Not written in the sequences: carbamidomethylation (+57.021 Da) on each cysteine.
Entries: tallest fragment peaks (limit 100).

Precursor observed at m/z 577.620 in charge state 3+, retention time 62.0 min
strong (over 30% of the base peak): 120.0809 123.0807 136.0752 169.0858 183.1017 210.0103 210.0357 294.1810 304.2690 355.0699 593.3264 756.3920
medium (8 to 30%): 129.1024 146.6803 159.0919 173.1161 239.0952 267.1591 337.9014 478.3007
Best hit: VEDWAFNLYDAIFK
Reliability: probable
Modified residues: none
Calculated mass: 1729.8352 Da
Matched intensity: 37%
Protein's organism: Toxoplasma gondii
Precursor neutral mass: 1729.838 Da
Stretches of unproven order: V1-L8, A11-I12, F13-K14
Assigned peaks:
imm(F)	120.0809
y1-H2O	129.1024
imm(Y)	136.0752
imm(W)	159.0919
y2	294.1810
y4	478.3007
y5	593.3264
y6	756.3920

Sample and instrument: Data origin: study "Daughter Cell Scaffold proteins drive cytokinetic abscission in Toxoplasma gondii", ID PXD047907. The analysed material came from Toxoplasma gondii GT1. Conditions of this sample: material: tachyzoites. The sample was digested using trypsin. Spectra were acquired on Q Exactive.